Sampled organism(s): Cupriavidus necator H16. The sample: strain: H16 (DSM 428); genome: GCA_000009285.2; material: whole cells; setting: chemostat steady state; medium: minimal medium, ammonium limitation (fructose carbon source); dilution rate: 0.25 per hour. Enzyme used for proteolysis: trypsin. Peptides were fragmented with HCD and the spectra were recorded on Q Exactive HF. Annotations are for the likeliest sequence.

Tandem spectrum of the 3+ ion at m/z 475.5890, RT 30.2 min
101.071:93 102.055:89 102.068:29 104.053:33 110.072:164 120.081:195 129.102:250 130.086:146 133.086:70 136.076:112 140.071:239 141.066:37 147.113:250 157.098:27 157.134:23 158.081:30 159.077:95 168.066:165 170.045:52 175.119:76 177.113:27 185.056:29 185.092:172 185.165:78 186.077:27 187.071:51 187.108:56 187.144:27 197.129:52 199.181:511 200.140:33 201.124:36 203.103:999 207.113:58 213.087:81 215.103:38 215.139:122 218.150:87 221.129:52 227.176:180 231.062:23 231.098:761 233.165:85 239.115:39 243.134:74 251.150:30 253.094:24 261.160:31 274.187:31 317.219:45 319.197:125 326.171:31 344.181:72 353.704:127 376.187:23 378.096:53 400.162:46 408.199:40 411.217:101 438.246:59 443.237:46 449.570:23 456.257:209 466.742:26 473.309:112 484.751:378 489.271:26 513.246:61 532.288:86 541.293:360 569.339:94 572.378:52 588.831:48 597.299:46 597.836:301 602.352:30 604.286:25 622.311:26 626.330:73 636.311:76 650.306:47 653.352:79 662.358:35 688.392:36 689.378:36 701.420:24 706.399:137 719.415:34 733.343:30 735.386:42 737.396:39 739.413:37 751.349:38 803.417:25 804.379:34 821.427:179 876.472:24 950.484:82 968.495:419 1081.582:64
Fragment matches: imm(E) at 102.055, imm(H) at 110.072, imm(F) at 120.081, y1-18 at 129.102, y1-17 at 130.086, y1 at 147.113, int II-28 at 199.181, y2-18 at 200.140, y2-17 at 201.124, a2 at 203.103, b2-18 at 213.087, int EI-28 at 215.139, y2 at 218.150, int II at 227.176, b2 at 231.098, int IF-28 at 233.165, int HT at 239.115, int EI at 243.134, int HI at 251.150, int DH at 253.094, int IF at 261.160, y3 at 319.197, b3-18 at 326.171, b3 at 344.181, y6^2+ at 353.704, int IFD at 376.187, int FDH at 400.162, y7^2+ at 411.217, y4-18 at 438.246, y4 at 456.257, y8^2+ at 484.751, int IIFD at 489.271, int IFDH at 513.246, y9-18^2+ at 532.288, y9^2+ at 541.293, y5 at 569.339, y10-18^2+ at 588.831, y10^2+ at 597.836, y11-18^2+ at 653.352, y11^2+ at 662.358, y6-18 at 688.392, y6-17 at 689.378, y6 at 706.399, y7-18 at 803.417, y7 at 821.427, y8-18 at 950.484, y8 at 968.495, y9 at 1081.582
Top candidate: TEIIFDHIHTAK
Match probability: 0.99
Other contenders: nothing close
Mods: none
Calculated monoisotopic mass: 1423.7460 Da
Error: -0.6 ppm
Matched intensity: 72%
Bond coverage: 11 of 11
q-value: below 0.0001